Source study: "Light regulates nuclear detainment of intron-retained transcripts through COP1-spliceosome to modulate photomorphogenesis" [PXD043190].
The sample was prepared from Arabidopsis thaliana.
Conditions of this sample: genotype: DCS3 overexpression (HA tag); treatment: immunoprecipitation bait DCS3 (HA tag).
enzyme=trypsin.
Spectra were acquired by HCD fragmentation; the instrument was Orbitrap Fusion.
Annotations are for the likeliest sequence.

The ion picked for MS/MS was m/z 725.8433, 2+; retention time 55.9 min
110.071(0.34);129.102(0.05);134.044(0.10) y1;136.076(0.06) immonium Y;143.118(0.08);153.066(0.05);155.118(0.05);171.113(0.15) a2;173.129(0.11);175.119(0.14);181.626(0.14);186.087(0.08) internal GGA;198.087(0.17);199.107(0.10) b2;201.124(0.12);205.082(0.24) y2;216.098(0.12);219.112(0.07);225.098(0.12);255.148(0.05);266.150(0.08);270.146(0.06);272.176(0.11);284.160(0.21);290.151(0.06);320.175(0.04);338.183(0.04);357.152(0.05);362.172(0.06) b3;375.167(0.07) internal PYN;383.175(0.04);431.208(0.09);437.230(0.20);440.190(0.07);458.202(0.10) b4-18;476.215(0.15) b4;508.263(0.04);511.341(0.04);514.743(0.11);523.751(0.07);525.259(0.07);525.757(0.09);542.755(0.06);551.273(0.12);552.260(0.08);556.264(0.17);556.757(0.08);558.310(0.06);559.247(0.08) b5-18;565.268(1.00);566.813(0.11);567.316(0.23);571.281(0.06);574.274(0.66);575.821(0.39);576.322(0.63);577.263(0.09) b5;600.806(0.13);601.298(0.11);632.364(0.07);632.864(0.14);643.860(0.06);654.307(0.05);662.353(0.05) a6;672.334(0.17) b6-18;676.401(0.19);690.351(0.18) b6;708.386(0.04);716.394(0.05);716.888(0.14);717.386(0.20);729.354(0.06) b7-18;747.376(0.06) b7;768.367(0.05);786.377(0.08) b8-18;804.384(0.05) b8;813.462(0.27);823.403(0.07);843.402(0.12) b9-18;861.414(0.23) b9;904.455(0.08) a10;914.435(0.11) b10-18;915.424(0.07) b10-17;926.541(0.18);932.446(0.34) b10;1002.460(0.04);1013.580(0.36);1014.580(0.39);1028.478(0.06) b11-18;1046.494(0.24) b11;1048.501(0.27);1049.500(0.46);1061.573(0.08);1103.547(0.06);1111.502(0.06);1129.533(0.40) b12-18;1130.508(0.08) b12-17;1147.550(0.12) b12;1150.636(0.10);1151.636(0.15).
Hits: {"TPYNTLGGGANTVAD": "high"}
Modified residues: none; Formula: C61H95N17O24; Monoisotopic mass: 1449.6736 Da; Precursor mass error: -1.1 ppm; Intensity explained: 27%; Precursor neutral mass: 1449.672 Da; Specificity: one end was not made by the enzyme